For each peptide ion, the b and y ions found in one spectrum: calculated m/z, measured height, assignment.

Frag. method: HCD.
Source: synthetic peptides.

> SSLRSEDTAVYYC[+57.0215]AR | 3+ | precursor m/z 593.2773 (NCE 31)
175.071	2	b2
175.119	7	y1
246.156	4	y2
285.129	4	y4 2+
366.660	10	y5 2+
388.183	2	b7 2+
406.187	27	y3
416.195	4	y6 2+
438.707	11	b8 2+
444.257	2	b4
451.713	3	y7 2+
474.225	6	b9 2+
523.759	1	b10 2+
569.250	70	y4
660.331	5	b6
732.313	100	y5
775.358	15	b7
802.380	2	y13 2+
831.382	29	y6
876.406	15	b8
902.419	5	y7
947.443	50	b9
1046.511	20	b10
1209.575	2	b11

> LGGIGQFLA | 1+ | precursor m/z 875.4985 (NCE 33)
171.113	31	b2
203.139	15	y2
228.134	96	b3
341.218	47	b4
350.207	27	y3
398.240	29	b5
478.266	14	y4
526.298	71	b6
673.367	100	b7
786.451	34	b8

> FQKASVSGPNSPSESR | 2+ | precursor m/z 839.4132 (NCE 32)
175.119	5	y1
262.151	18	y2
276.134	51	b2
391.194	2	y3
404.229	8	b3
475.266	28	b4
562.298	9	b5
575.278	20	y5
661.367	11	b6
662.310	7	y6
701.850	68	y14 2+
748.399	7	b7
765.879	4	y15 2+
776.353	2	y7
805.420	5	b8
873.406	27	y8
930.428	47	y9
1017.460	100	y10
1103.548	4	b11
1116.528	29	y11
1203.560	71	y12
1274.597	67	y13
1402.692	29	y14

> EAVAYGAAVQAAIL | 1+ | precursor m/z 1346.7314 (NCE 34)
201.087	28	b2
300.155	49	b3
371.193	46	b4
534.256	19	b5
591.277	31	b6
662.314	80	b7
733.352	100	b8
832.420	32	b9
960.479	10	b10
1031.516	18	b11

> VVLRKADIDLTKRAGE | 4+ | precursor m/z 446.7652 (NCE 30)
148.060	8	y1
199.144	6	b2
280.661	1	y5 2+
331.185	5	y6 2+
387.727	19	y7 2+
391.748	2	b7 2+
432.220	5	y4
445.241	7	y8 2+
491.611	3	y13 3+
501.783	15	y9 2+
505.803	7	b9 2+
529.306	95	y14 3+
559.296	3	y10 2+
560.315	14	y5
562.328	100	y15 3+
594.815	2	y11 2+
658.862	2	y12 2+
661.363	17	y6
774.447	5	y7
889.474	4	y8

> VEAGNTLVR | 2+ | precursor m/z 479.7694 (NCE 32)
175.119	14	y1
229.118	32	b2
274.187	5	y2
300.155	2	b3
387.271	4	y3
488.319	10	y4
602.362	5	y5
659.383	24	y6
730.421	100	y7
859.463	31	y8

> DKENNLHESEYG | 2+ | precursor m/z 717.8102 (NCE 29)
239.103	65	y2
244.129	19	b2
368.145	4	y3
373.172	15	b3
426.204	8	b7 2+
455.177	6	y4
487.215	4	b4
490.725	19	b8 2+
534.241	19	b9 2+
584.220	9	y5
598.763	100	b10 2+
601.258	5	b5
660.297	13	y11 2+
680.294	47	b11 2+
714.342	11	b6
721.279	29	y6
834.363	9	y7
851.401	19	b7
948.406	4	y8
980.443	14	b8
1062.449	8	y9
1067.475	6	b9
1191.491	13	y10
1196.518	16	b10

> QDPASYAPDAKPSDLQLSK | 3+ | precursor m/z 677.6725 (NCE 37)
147.113	14	y1
234.145	26	y2
244.093	26	b2
341.146	3	b3
347.229	14	y3
444.245	11	y8 2+
475.287	8	y4
508.293	4	y9 2+
543.811	4	y10 2+
588.372	16	y5
601.325	3	y11 2+
649.851	26	y12 2+
685.370	11	y13 2+
703.398	5	y6
733.315	3	b7
766.901	3	y14 2+
790.430	10	y7
810.417	9	y15 2+
845.936	4	y16 2+
887.483	100	y8
894.462	4	y17 2+
1015.578	7	y9
1086.615	12	y10
1201.642	5	y11
1298.695	25	y12
1369.732	5	y13

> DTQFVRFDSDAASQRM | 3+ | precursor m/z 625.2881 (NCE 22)
150.058	11	y1
217.082	22	b2
261.129	4	y4 2+
296.647	7	y5 2+
306.159	4	y2
332.166	5	y6 2+
345.140	16	b3
374.193	4	b6 2+
389.679	2	y7 2+
433.195	4	y8 2+
434.218	10	y3
492.209	12	b4
505.241	6	b8 2+
521.250	64	y4
548.757	6	b9 2+
564.243	2	y10 2+
591.277	7	b5
592.287	60	y5
606.270	24	b10 2+
641.789	29	b11 2+
642.294	49	y11 2+
663.324	19	y6
677.307	11	b12 2+
691.828	49	y12 2+
720.823	2	b13 2+
747.378	5	b6
765.362	100	y13 2+
778.351	8	y7
829.391	51	y14 2+
862.903	4	b15 2+
865.383	8	y8
894.447	2	b7
1009.474	6	b8
1096.506	3	b9
1127.479	2	y10
1211.533	5	b10
1282.570	4	b11
1283.580	2	y11

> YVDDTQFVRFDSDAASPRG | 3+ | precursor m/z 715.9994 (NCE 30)
263.139	16	b2
329.193	2	y3
378.166	3	b3
416.225	2	y4
487.262	3	y5
493.193	2	b4
558.299	13	y6
589.781	7	y11 2+
594.241	1	b5
639.315	6	y12 2+
673.326	1	y7
712.849	11	y13 2+
760.358	6	y8
776.879	11	y14 2+
827.403	16	y15 2+
875.385	1	y9
884.916	15	y16 2+
942.430	100	y17 2+
991.964	15	y18 2+
1022.454	2	y10

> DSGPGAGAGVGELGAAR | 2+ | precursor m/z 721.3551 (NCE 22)
175.119	6	y1
246.156	7	y2
317.193	4	y3
357.140	3	b4
374.215	14	y4
414.162	7	b5
485.199	48	b6
487.299	11	y5
542.221	10	b7
591.815	100	y14 2+
613.258	24	b8
616.341	6	y6
620.326	90	y15 2+
663.842	7	y16 2+
670.279	6	b9
673.363	50	y7
769.348	19	b10
772.431	10	y8
826.369	2	b11
829.453	41	y9
900.490	15	y10
955.412	3	b12
957.511	69	y11
1028.548	8	y12
1068.496	4	b13
1085.570	4	y13
1182.623	2	y14
1196.554	2	b15
1267.591	2	b16

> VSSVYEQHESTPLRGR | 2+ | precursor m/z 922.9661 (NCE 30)
232.140	50	y2
590.813	100	y10 2+
786.458	50	y7
1059.474	25	b9

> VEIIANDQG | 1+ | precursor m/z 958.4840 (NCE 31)
204.098	12	y2
229.118	100	b2
319.125	9	y3
342.202	86	b3
433.168	6	y4
455.286	15	b4
504.205	7	y5
526.324	7	b5
617.289	4	y6
755.393	6	b7

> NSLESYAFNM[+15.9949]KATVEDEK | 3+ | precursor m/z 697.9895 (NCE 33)
147.113	56	y1
202.082	100	b2
276.155	85	y2
315.166	69	b3
391.182	33	y3
520.225	34	y4
590.779	15	y10 2+
619.293	28	y5
664.314	43	y11 2+
699.832	50	y12 2+
720.341	48	y6
781.364	33	y13 2+
791.378	70	y7
824.880	71	y14 2+
889.401	58	y15 2+
919.473	36	y8
945.943	19	y16 2+
1066.509	7	y9
1180.551	23	y10
1327.620	8	y11